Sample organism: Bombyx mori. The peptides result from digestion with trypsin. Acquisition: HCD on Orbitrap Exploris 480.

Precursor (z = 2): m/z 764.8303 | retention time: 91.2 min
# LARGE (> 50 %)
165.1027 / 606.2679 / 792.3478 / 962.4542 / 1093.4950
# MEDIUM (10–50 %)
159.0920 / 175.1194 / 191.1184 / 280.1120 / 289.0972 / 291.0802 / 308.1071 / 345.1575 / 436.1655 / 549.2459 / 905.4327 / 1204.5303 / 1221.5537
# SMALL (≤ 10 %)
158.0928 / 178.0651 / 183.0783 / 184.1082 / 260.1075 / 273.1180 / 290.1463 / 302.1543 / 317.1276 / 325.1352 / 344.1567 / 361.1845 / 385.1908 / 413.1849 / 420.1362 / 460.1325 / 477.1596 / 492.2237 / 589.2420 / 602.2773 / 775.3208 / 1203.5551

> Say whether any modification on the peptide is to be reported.
The answer is yes: carbamidomethylation on C2.

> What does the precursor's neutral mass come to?
Taking the proton mass 1.00728 off the m/z and then multiplying by 2 gives 1527.646 Da.

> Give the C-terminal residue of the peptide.
Arginine (R)

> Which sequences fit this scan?
FC(+57.02)QMGLWGGMADR
Estimated probability: 99%

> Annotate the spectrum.
y1-NH3 (158.0928); Imm-W (159.0920); y1 (175.1194); internal QM (260.1075); y2-NH3 (273.1180); a2 (280.1120); internal C(+57.02)Q (289.0972); y2 (290.1463); internal MGL (302.1543); b2 (308.1071); internal QMG (317.1276); y3-NH3 (344.1567); y3 (361.1845); internal C(+57.02)QM (420.1362); b3 (436.1655); internal C(+57.02)QMG (477.1596); y4 (492.2237); y5 (549.2459); y6-NH3 (589.2420); y11-H2O++ (602.2773); y6 (606.2679); y7-NH3 (775.3208); y7 (792.3478); y8 (905.4327); y9 (962.4542); y10 (1093.4950); y11-NH3 (1204.5303); y11 (1221.5537)

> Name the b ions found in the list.
b2 and b3.

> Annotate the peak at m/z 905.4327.
The signal at m/z 905.4327 corresponds to y8, namely the last 8 residues (LWGGMADR), charge 1+.